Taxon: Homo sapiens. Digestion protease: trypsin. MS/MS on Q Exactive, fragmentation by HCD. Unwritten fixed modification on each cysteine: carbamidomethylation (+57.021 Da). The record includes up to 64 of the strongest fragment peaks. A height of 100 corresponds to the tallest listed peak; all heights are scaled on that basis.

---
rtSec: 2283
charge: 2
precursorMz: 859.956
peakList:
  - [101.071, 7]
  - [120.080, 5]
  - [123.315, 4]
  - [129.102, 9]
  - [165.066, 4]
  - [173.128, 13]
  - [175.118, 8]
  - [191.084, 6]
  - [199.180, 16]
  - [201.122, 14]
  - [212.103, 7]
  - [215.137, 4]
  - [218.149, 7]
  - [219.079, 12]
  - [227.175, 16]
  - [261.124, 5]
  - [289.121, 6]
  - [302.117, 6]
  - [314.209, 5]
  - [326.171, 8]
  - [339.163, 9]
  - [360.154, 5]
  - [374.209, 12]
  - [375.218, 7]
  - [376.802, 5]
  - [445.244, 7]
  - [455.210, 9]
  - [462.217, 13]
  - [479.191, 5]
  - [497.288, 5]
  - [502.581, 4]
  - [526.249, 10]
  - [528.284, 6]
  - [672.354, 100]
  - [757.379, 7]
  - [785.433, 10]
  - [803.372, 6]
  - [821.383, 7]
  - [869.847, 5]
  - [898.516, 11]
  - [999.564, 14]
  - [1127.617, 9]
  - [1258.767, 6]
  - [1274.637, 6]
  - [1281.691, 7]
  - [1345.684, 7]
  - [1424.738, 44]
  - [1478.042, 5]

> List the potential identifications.
#1 LIM[Oxidation]AM[Oxidation]QTLIPIDEAK (99%)

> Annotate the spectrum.
101.071 (Imm-Q) | 129.102 (y1-18) | 191.084 (internal M[Oxidation]A-28) | 199.180 (a2) | 201.122 (y2-17) | 215.137 (internal TL) | 218.149 (y2) | 219.079 (internal M[Oxidation]A) | 227.175 (b2) | 261.124 (internal IM[Oxidation]) | 326.171 (internal PID) | 374.209 (b3) | 445.244 (b4) | 455.210 (internal PIDE) | 462.217 (y4) | 526.249 (internal PIDEA) | 528.284 (b5-64) | 672.354 (y6) | 785.433 (y7) | 803.372 (b7-18) | 821.383 (b7) | 898.516 (y8) | 999.564 (y9) | 1127.617 (y10) | 1274.637 (y11) | 1281.691 (y12-64) | 1345.684 (y12)

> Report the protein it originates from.
Importin-4 (IPO4, Q8TEX9), residues 206 to 220.

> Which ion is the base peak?
Ion y6 is the peak at m/z 672.354: the last 6 residues (PIDEAK), charge 1+.

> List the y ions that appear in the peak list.
y2, y4, y6, y7, y8, y9, y10, y11 and y12.